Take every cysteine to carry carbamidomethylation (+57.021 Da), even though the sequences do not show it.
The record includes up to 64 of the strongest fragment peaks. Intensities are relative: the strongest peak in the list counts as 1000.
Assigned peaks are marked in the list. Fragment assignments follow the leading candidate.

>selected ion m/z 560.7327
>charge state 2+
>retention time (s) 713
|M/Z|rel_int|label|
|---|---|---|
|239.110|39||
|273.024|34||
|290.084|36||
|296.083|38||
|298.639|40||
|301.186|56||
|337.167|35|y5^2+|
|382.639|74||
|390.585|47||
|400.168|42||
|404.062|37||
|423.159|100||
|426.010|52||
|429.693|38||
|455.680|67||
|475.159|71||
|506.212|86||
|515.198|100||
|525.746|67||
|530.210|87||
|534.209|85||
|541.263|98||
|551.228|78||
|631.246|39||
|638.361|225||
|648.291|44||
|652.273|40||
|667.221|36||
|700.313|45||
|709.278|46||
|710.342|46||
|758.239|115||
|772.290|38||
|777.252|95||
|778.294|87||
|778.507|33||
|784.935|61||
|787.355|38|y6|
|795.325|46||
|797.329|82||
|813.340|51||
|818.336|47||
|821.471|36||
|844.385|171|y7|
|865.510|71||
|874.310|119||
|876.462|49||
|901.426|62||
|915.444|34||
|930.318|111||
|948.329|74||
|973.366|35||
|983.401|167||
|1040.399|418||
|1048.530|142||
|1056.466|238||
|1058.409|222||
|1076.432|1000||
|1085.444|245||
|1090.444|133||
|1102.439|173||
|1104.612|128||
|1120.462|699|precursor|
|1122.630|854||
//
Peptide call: M(+15.99)EGNAYYEK, very likely, 90%
Calculated mass: 1119.4543 Da
Precursor error: -3.1 ppm
Explained intensity: 12%
Cleavages seen: 3 of 8
Species: Flavobacterium johnsoniae
Measured neutral mass: 1119.451 Da
Residues whose order the peaks leave open: M1-E2, A5-K9

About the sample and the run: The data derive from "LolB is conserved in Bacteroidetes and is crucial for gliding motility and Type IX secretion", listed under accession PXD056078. Sample from Flavobacterium johnsoniae. The peptides come from proteins digested with trypsin. The instrument was timsTOF Pro.